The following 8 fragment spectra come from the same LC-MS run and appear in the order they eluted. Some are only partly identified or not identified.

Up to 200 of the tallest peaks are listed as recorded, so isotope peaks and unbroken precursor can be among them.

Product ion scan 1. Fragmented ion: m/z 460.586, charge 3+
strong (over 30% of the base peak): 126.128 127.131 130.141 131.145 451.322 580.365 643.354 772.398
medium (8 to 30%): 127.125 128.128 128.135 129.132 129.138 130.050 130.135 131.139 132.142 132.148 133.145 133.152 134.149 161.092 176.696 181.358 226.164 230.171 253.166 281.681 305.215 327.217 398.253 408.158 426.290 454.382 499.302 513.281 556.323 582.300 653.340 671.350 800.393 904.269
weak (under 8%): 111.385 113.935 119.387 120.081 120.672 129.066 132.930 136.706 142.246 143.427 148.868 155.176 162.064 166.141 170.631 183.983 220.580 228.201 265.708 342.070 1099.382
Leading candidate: AGLREGSEEK[+304.2071] (confidence 65%)
Precursor neutral mass: 1378.736 Da
Identified fragments: 451.322 [y_1], 131.145 [tag reporter], 130.141 [tag reporter], 643.354 [a_7], 127.131 [tag reporter], 126.128 [tag reporter], 772.398 [a_8], 580.365 [y_2], 130.135 [tag reporter], 132.142 [tag reporter], 305.215 [cleaved tag], 134.149 [tag reporter], 800.393 [b_8], 653.340 [b_7-H2O], 671.350 [b_7], 128.128 [tag reporter], 129.132 [tag reporter], 133.152 [tag reporter], 133.145 [tag reporter], 132.148 [tag reporter], 127.125 [tag reporter], 131.139 [tag reporter], 128.135 [tag reporter], 398.253 [b_4], 129.138 [tag reporter], 226.164 [y_1^2], 281.681 [y_2-H2O^2], 327.217 [int(GLR)]

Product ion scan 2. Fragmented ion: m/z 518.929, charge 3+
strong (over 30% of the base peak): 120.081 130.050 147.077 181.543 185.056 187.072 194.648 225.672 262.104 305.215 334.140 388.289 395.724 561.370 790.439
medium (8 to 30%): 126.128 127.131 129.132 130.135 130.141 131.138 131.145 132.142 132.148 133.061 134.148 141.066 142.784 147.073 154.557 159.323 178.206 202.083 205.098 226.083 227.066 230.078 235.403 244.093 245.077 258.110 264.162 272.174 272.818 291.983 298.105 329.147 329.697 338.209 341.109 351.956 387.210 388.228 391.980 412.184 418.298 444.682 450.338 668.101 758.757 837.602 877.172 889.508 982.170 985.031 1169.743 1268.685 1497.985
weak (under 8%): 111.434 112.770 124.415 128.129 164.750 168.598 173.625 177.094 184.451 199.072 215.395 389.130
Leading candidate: K[+304.2071]QNDVFGEADQ (confidence 90%)
PTMs: a TMTpro tag on K1; Precursor neutral mass: 1553.765 Da; Order not shown by the fragments: K1-Q2, F6-A9
Identified fragments: 305.215 [cleaved tag], 147.077 [y_1], 561.370 [b_2], 120.081 [imm F], 262.104 [y_2], 790.439 [b_4], 395.724 [b_4^2], 334.140 [int(FGE)], 131.145 [tag reporter], 245.077 [y_2-NH3], 130.141 [tag reporter], 127.131 [tag reporter], 129.132 [tag reporter], 244.093 [y_2-H2O], 131.138 [tag reporter], 130.135 [tag reporter], 329.147 [int(NDV)], 889.508 [b_5], 387.210 [b_4-NH3^2], 258.110 [int(GEA)], 329.697 [b_3-NH3^2], 338.209 [b_3^2], 132.142 [tag reporter], 134.148 [tag reporter], 132.148 [tag reporter], 126.128 [tag reporter], 128.129 [tag reporter]

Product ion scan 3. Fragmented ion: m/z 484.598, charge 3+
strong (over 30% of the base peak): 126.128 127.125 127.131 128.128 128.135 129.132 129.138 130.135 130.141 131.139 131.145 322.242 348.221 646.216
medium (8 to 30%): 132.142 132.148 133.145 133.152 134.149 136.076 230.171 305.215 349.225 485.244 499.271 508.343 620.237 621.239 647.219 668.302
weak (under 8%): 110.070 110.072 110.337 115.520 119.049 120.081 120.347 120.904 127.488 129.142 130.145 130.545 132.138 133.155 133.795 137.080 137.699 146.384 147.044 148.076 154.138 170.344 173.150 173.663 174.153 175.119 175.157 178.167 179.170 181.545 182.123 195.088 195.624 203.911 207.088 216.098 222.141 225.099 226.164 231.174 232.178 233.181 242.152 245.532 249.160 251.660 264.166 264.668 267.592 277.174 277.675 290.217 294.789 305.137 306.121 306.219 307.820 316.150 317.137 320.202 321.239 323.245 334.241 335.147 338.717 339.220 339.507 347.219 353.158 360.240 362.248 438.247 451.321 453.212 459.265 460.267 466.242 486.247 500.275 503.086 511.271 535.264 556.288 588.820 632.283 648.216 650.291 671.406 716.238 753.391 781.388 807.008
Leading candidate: HSQLSDLYGK[+304.2071] (confidence 98%)
PTMs: a TMTpro tag on K10; Precursor neutral mass: 1450.772 Da; Order not shown by the fragments: H1-S2, S5-D6
Identified fragments: 131.145 [tag reporter], 128.135 [tag reporter], 130.135 [tag reporter], 127.131 [tag reporter], 130.141 [tag reporter], 129.132 [tag reporter], 128.128 [tag reporter], 129.138 [tag reporter], 126.128 [tag reporter], 127.125 [tag reporter], 131.139 [tag reporter], 134.149 [tag reporter], 133.145 [tag reporter], 133.152 [tag reporter], 132.148 [tag reporter], 132.142 [tag reporter], 136.076 [imm Y], 305.215 [cleaved tag], 508.343 [y_2], 668.302 [b_6], 353.158 [b_3], 110.072 [imm H], 225.099 [b_2], 671.406 [y_3], 451.321 [y_1], 650.291 [b_6-H2O], 466.242 [b_4], 753.391 [a_7], 335.147 [b_3-H2O], 306.219 [cleaved tag M+1], 535.264 [b_5-H2O], 781.388 [b_7], 129.142 [tag reporter], 130.145 [tag reporter], 438.247 [a_4], 226.164 [y_1^2], 207.088 [b_2-H2O], 132.138 [tag reporter], 133.155 [tag reporter], 137.080 [imm Y M+1]

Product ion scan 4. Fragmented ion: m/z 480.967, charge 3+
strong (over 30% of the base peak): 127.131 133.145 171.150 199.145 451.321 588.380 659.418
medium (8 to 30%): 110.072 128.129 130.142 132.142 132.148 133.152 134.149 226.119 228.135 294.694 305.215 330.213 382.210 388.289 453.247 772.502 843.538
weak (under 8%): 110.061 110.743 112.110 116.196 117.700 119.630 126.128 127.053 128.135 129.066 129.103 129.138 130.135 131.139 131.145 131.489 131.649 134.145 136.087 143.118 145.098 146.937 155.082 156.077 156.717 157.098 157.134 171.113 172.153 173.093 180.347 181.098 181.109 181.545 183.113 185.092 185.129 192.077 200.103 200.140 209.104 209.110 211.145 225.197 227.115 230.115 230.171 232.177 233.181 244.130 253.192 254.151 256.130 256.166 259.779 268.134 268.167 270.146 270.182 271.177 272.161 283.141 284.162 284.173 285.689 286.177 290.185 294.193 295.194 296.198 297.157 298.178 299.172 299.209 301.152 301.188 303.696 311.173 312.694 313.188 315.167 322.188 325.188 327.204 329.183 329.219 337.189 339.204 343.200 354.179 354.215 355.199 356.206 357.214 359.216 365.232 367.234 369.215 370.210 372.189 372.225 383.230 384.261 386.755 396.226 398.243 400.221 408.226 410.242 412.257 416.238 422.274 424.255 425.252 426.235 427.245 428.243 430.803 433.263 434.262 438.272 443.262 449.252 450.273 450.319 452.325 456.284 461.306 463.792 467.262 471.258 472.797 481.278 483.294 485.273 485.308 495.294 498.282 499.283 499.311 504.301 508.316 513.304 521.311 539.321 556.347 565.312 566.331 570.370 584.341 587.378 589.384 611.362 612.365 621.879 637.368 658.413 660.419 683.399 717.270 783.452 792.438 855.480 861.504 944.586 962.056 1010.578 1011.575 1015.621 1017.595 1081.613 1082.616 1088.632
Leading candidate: VVAGVATALAHK[+304.2071] (confidence 99%)
PTMs: a TMTpro tag on K12; Precursor neutral mass: 1439.879 Da; Order not shown by the fragments: none
Identified fragments: 171.150 [a_2], 451.321 [y_1], 588.380 [y_2], 127.131 [tag reporter], 199.145 [b_2], 133.145 [tag reporter], 659.418 [y_3], 294.694 [y_2^2], 128.129 [tag reporter], 228.135 [int(VAG)], 132.142 [tag reporter], 133.152 [tag reporter], 134.149 [tag reporter], 226.119 [int(ATA-H2O)], 130.142 [tag reporter], 330.213 [y_3^2], 305.215 [cleaved tag], 110.072 [imm H], 772.502 [y_4], 132.148 [tag reporter], 843.538 [y_5], 299.172 [int(AGVA)], 130.135 [tag reporter], 254.151 [int(VAT-H2O)], 129.103 [int(GV-CO)], 173.093 [int(AT)], 155.082 [int(AT-H2O)], 171.113 [int(VA)], 508.316 [y_7^2], 422.274 [y_5^2], 621.879 [y_10^2], 357.214 [int(ATAL)], 472.797 [y_6^2], 944.586 [y_6], 209.104 [int(AH)], 327.204 [b_4], 143.118 [int(VA-CO)], 386.755 [y_4^2], 244.130 [int(ATA)], 157.098 [int(GV)], 286.177 [y_2-NH3^2], 129.138 [tag reporter], 299.209 [a_4], 570.370 [y_2-H2O], 145.098 [int(AT-CO)], 270.182 [b_3], 329.183 [int(GVAT)], 1015.621 [y_7], 185.129 [int(AL)], 157.134 [int(AL-CO)], 256.166 [int(ALA)], 322.188 [int(LAH)], 181.109 [int(AH-CO)], 172.153 [a_2 M+1], 131.145 [tag reporter], 128.135 [tag reporter], 129.066 [int(AG)], 499.311 [y_7-H2O^2], 131.139 [tag reporter], 295.194 [y_2^2 M+1], 134.145 [tag reporter], 272.161 [int(VAT)], 589.384 [y_2 M+1], 660.419 [y_3 M+1], 452.325 [y_1 M+1], 343.200 [int(VATA)], 463.792 [y_6-H2O^2], 126.128 [tag reporter]

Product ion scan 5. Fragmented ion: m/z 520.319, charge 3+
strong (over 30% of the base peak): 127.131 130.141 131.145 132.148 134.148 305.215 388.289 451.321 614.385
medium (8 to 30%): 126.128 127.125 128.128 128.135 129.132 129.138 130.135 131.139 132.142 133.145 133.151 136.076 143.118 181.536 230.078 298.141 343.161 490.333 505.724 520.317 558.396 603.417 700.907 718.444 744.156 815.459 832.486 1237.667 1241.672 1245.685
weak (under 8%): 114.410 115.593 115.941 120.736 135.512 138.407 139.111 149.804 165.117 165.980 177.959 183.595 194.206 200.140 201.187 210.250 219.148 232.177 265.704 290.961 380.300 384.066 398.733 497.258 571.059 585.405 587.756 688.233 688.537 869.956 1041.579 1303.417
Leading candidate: K[+304.2071]GLDNLYK[+304.2071] (confidence 95%)
PTMs: a TMTpro tag on K1 and a TMTpro tag on K8; Precursor neutral mass: 1557.935 Da; Order not shown by the fragments: K1-G2
Identified fragments: 131.145 [tag reporter], 451.321 [y_1], 130.141 [tag reporter], 614.385 [y_2], 132.148 [tag reporter], 134.148 [tag reporter], 305.215 [cleaved tag], 127.131 [tag reporter], 490.333 [b_2], 132.142 [tag reporter], 133.145 [tag reporter], 133.151 [tag reporter], 129.132 [tag reporter], 126.128 [tag reporter], 128.135 [tag reporter], 718.444 [b_4], 130.135 [tag reporter], 128.128 [tag reporter], 129.138 [tag reporter], 127.125 [tag reporter], 603.417 [b_3], 136.076 [imm Y], 832.486 [b_5], 131.139 [tag reporter], 815.459 [b_5-NH3], 343.161 [int(LDN)], 585.405 [b_3-H2O]

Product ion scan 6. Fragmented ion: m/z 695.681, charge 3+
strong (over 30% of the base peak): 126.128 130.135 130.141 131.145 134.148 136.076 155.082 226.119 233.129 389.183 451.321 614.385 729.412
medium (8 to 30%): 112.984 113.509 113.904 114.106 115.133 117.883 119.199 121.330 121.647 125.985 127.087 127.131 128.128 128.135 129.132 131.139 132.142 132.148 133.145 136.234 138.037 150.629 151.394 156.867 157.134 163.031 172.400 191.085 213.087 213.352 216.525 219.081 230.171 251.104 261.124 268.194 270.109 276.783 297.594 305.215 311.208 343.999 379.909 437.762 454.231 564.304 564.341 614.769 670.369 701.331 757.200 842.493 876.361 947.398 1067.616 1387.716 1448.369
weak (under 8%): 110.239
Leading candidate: M[+15.9949]APYQGPDAAPGALDYK[+304.2071] (confidence 99%)
PTMs: oxidation on M1 and a TMTpro tag on K17; Precursor neutral mass: 2084.021 Da; Order not shown by the fragments: M1-A2, P3-D8, P11-A13
Identified fragments: 451.321 [y_1], 729.412 [y_3], 614.385 [y_2], 155.082 [b_2-CH4SO], 226.119 [int(APG)], 389.183 [int(PYQ)], 130.135 [tag reporter], 131.145 [tag reporter], 136.076 [imm Y], 126.128 [tag reporter], 134.148 [tag reporter], 130.141 [tag reporter], 128.135 [tag reporter], 133.145 [tag reporter], 454.231 [int(PGALD)], 132.148 [tag reporter], 842.493 [y_4], 305.215 [cleaved tag], 876.361 [b_8], 191.085 [a_2], 270.109 [int(GPD)], 129.132 [tag reporter], 1067.616 [y_7], 947.398 [b_9], 131.139 [tag reporter], 128.128 [tag reporter], 219.081 [b_2], 132.142 [tag reporter], 127.131 [tag reporter]

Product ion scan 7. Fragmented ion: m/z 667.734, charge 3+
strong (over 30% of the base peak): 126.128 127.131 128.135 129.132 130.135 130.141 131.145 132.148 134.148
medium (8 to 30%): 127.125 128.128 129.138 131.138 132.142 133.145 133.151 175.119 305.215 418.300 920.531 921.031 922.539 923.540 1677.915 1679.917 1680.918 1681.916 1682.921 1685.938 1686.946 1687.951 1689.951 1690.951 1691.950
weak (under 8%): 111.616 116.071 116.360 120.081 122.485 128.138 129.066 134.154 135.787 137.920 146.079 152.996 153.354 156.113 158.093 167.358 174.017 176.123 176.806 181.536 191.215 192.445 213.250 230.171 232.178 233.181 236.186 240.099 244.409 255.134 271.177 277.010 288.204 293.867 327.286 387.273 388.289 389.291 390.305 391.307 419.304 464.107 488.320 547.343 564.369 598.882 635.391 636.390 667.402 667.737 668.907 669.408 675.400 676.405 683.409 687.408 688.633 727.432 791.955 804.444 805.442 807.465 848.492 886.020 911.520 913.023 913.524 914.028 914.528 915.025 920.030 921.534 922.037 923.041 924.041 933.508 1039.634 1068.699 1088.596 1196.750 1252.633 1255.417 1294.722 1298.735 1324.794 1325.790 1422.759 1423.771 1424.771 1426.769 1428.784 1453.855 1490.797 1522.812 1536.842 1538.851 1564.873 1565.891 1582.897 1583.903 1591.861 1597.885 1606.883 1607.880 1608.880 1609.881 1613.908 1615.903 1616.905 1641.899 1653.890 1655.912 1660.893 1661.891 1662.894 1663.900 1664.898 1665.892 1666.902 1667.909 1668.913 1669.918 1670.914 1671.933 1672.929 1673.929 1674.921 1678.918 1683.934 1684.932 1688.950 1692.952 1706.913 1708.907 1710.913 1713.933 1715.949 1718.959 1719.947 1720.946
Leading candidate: [+304.2071]-IEQEQK[+304.2071]FTVIR at M+2 (confidence 95%); else [+304.2071]-IEQEQ[+0.9840]K[+304.2071]FTVIR at M+1 (confidence 5%)
A deamidated peptide is hard to tell from a heavier isotope of the unmodified one.
PTMs: a TMTpro tag on the N-terminus and a TMTpro tag on K6; Precursor neutral mass: 2000.180 Da (M+2 peak); Order not shown by the fragments: Q5-K6
Identified fragments (first sequence): 131.145 [tag reporter], 127.131 [tag reporter], 130.141 [tag reporter], 129.132 [tag reporter], 130.135 [tag reporter], 128.135 [tag reporter], 126.128 [tag reporter], 134.148 [tag reporter], 132.148 [tag reporter], 131.138 [tag reporter], 133.145 [tag reporter], 128.128 [tag reporter], 132.142 [tag reporter], 127.125 [tag reporter], 133.151 [tag reporter], 175.119 [y_1], 129.138 [tag reporter], 305.215 [cleaved tag], 418.300 [b_1], 547.343 [b_2], 390.305 [a_1], 488.320 [y_4], 288.204 [y_2], 675.400 [b_3], 676.405 [b_3 M+1], 419.304 [b_1 M+1], 271.177 [y_2-NH3], 120.081 [imm F], 387.273 [y_3], 804.444 [b_4], 158.093 [y_1-NH3], 635.391 [y_5], 128.138 [tag reporter], 1324.794 [y_8], 805.442 [b_4 M+1], 1564.873 [y_10-NH3], 391.307 [a_1 M+1], 636.390 [y_5 M+1], 1325.790 [y_8 M+1], 176.123 [y_1 M+1], 134.154 [tag reporter]

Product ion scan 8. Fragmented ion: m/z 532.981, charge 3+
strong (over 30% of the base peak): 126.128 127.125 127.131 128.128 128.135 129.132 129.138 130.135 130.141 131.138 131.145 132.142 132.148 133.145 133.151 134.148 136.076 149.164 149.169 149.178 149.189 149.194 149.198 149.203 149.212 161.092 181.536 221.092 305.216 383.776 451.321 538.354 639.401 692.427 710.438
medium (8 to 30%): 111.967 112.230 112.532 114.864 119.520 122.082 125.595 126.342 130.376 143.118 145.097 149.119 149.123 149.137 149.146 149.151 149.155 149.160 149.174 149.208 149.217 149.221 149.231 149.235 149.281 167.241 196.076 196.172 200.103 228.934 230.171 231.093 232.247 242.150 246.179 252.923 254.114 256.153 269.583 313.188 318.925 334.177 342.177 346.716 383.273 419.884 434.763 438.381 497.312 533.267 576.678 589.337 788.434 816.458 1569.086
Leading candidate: YGLIQAAAVATSK[+304.2071] (confidence 99%)
PTMs: a TMTpro tag on K13; Precursor neutral mass: 1595.921 Da; Order not shown by the fragments: Y1-G2, I4-A8
Identified fragments: 538.354 [y_2], 129.132 [tag reporter], 131.145 [tag reporter], 451.321 [y_1], 128.135 [tag reporter], 134.148 [tag reporter], 130.141 [tag reporter], 130.135 [tag reporter], 126.128 [tag reporter], 127.131 [tag reporter], 128.128 [tag reporter], 131.138 [tag reporter], 127.125 [tag reporter], 133.145 [tag reporter], 132.148 [tag reporter], 133.151 [tag reporter], 132.142 [tag reporter], 639.401 [y_3], 136.076 [imm Y], 305.216 [cleaved tag], 692.427 [y_4-H2O], 221.092 [b_2], 129.138 [tag reporter], 710.438 [y_4], 313.188 [int(IQA)], 788.434 [b_8], 342.177 [int(QAAA)], 242.150 [int(AAV)], 334.177 [b_3], 346.716 [y_4-H2O^2]

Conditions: The sample originates from Mus musculus. Experimental condition: strain: Ts65Dn x B6C3F1 offspring; material: cerebral cortex synaptic fraction; extract: Triton-insoluble synaptic fraction. The protein sample was treated with trypsin for digestion. Spectra were acquired on Orbitrap Fusion.